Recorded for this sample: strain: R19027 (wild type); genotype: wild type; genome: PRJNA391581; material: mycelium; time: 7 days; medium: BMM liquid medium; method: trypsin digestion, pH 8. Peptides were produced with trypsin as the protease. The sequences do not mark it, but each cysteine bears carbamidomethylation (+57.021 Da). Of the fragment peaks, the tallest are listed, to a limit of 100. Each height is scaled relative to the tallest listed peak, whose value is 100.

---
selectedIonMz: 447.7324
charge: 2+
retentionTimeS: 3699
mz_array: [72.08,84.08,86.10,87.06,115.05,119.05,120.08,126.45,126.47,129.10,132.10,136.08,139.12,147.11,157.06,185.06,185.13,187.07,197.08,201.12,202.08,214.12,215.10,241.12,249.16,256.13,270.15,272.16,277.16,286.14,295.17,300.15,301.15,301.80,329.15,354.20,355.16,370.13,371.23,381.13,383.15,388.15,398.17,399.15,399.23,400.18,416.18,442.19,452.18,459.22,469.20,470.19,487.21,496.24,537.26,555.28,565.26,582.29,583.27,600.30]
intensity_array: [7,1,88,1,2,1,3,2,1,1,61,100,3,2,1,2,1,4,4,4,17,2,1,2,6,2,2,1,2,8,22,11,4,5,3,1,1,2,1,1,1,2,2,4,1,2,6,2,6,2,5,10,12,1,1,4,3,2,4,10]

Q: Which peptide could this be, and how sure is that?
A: SNVDALYI
Certainty: 0.99
Runners-up: none in contention

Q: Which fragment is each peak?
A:
m/z 72.08: immonium V
m/z 86.10: immonium L/I
m/z 87.06: immonium N
m/z 132.10: y1
m/z 136.08: immonium Y
m/z 185.06: b2-NH3
m/z 185.13: int(AL)
m/z 187.07: int(DA)
m/z 202.08: b2
m/z 214.12: int(NV)
m/z 215.10: int(VD)
m/z 277.16: y2-H2O
m/z 286.14: int(VDA)
m/z 295.17: y2
m/z 300.15: int(DAL)
m/z 301.15: b3
m/z 329.15: int(NVD)
m/z 398.17: b4-H2O
m/z 399.15: b4-NH3
m/z 399.23: int(VDAL)
m/z 400.18: int(NVDA)
m/z 416.18: b4
m/z 459.22: a5
m/z 469.20: b5-H2O
m/z 470.19: b5-NH3
m/z 487.21: b5
m/z 582.29: b6-H2O
m/z 583.27: b6-NH3
m/z 600.30: b6